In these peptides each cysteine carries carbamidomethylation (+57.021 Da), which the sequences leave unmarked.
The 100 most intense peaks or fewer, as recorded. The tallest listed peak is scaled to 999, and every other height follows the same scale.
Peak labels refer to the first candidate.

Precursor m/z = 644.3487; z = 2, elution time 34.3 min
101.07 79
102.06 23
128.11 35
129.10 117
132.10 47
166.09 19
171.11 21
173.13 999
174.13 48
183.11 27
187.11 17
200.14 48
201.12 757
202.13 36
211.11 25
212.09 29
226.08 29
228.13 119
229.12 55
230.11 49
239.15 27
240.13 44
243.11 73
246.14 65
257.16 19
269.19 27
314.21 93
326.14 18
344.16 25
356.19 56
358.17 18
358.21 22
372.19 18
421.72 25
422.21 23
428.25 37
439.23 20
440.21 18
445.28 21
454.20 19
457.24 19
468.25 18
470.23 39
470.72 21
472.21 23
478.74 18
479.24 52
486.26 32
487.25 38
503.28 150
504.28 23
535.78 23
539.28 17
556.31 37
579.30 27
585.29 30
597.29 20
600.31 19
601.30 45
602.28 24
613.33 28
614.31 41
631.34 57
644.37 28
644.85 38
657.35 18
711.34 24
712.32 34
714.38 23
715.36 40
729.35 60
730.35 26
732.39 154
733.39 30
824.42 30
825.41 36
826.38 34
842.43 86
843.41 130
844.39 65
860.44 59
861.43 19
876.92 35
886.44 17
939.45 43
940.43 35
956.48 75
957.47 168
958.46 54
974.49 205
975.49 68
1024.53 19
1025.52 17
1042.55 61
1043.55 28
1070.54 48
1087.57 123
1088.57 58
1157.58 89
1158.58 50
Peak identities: 132.10 y1 +L; 246.14 y2 +N; 503.28 y4 +KE; 631.34 y5 +Q; 732.39 y6 +T; 860.44 y7 +Q; 974.49 y8 +N; 1087.57 y9 +I; 201.12 b2 +TV; 314.21 b3 +I; 428.25 b4 +N; 556.31 b5 +Q; 657.35 b6 +T; 1042.55 b9 +QKE; 228.13 y2-H2O; 229.12 y2-NH3; 486.26 y4-NH3; 613.33 y5-H2O; 614.31 y5-NH3; 714.38 y6-H2O; 715.36 y6-NH3; 842.43 y7-H2O; 843.41 y7-NH3; 421.72 y7-H2O++; 956.48 y8-H2O; 957.47 y8-NH3; 478.74 y8-H2O++; 479.24 y8-NH3++; 1070.54 y9-NH3; 535.78 y9-NH3++; 183.11 b2-H2O; 539.28 b5-NH3; 1025.52 b9-NH3; 173.13 a2; 230.11 int. QT; 243.11 int. NQ; 257.16 int. QK; 326.14 int. NQT-H2O; 344.16 int. NQT; 356.19 int. INQ; 358.21 int. TQK; 372.19 int. KEN; 457.24 int. INQT; 472.21 int. NQTQ; 487.25 int. TQKE; 101.07 imm. Q; 102.06 imm. E; 174.13 a2 13C; 202.13 b2 13C; 504.28 y4 13C; 733.39 y6 13C; 958.46 y8-NH3 13C; 975.49 y8 13C; 1043.55 b9 13C; 1088.57 y9 13C
Top candidate: TVINQTQKENL (confidence 0.99)
Chemical formula: C54H94N16O20 | Error: -0.1 ppm | Intensity explained: 76% | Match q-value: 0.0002 | Protein match: Large ribosomal subunit protein uL29 (RPL35, P42766) | Position in protein: 59-69 | Order not fixed by the main ion series: T1-V2, K8-E9

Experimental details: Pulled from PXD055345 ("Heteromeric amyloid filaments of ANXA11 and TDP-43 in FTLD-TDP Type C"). This sample is of Homo sapiens origin. Sample conditions: material: prefrontal cortex, sarkosyl-insoluble filament extract; clinical group: FTLD-TDP type C; extract: sarkosyl-insoluble, chymotrypsin digest; fraction: 1. Proteolysis: chymotrypsin. Acquisition: HCD on Q Exactive Plus.